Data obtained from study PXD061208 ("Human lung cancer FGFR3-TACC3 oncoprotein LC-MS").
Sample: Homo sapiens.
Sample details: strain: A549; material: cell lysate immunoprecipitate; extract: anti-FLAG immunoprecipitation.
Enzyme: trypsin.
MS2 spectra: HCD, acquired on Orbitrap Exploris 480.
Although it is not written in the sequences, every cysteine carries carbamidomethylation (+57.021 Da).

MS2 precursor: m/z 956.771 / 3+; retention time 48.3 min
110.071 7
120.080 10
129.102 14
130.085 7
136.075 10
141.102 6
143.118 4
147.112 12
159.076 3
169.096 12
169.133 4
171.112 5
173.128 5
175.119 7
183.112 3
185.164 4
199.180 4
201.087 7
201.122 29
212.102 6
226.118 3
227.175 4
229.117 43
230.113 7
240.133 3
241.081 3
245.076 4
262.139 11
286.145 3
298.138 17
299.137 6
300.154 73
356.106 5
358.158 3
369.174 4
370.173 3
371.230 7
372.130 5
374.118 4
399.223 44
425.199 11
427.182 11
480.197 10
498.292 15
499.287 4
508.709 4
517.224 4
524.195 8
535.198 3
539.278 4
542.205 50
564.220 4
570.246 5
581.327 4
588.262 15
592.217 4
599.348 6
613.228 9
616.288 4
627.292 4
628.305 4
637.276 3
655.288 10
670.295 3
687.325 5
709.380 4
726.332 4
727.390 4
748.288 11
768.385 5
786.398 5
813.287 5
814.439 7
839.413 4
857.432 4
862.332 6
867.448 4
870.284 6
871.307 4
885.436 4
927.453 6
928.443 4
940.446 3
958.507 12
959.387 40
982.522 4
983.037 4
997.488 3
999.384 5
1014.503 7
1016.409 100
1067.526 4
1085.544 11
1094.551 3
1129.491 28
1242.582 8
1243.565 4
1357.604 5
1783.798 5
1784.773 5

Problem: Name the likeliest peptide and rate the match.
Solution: DLAVVTQSAEAPAEEDLLGPNCYYDK
Match probability: 0.99
Competing matches: none

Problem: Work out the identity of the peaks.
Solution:
129.10,y1-H2O
130.09,y1-NH3
136.08,Imm-Y
141.10,AP-CO internal
143.12,AV-CO internal
147.11,y1
159.08,SA internal
169.10,AP internal
171.11,AV internal
199.18,LL-CO internal
201.09,AE internal
201.12,a2
212.10,PN internal
227.18,LL internal
229.12,b2
230.11,TQ internal
240.13,APA internal
245.08,ED internal
262.14,y2
298.14,EAP internal
300.15,b3
356.11,EED-H2O internal
358.16,EDL internal
369.17,AEAP internal
371.23,a4
372.13,PNC internal
374.12,EED internal
399.22,b4
425.20,y3
427.18,PAEE internal
480.20,y7 2+
498.29,b5
508.71,y8 2+
535.20,PNCY internal
542.21,PAEED internal
570.25,y4-H2O
581.33,b6-H2O
588.26,y4
655.29,PAEEDL internal
670.30,y11-H2O 2+
709.38,b7-H2O
727.39,b7
748.29,y5
813.29,PNCYYD internal
862.33,y6
867.45,b9-H2O
959.39,y7
997.49,b10-NH3
999.38,y8-NH3
1014.50,b10
1016.41,y8
1067.53,b11-H2O
1085.54,b11
1129.49,y9
1242.58,y10
1357.60,y11

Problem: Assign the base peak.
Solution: You are looking at y8 at m/z 1016.409, which corresponds to the last 8 residues (GPNCYYDK), charge 1+.

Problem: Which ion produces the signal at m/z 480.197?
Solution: The ion at m/z 480.197 is y7 2+, corresponding to the last 7 residues (PNCYYDK), charge 2+.

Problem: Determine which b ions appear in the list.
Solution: b2, b3, b4, b5, b7, b10 and b11.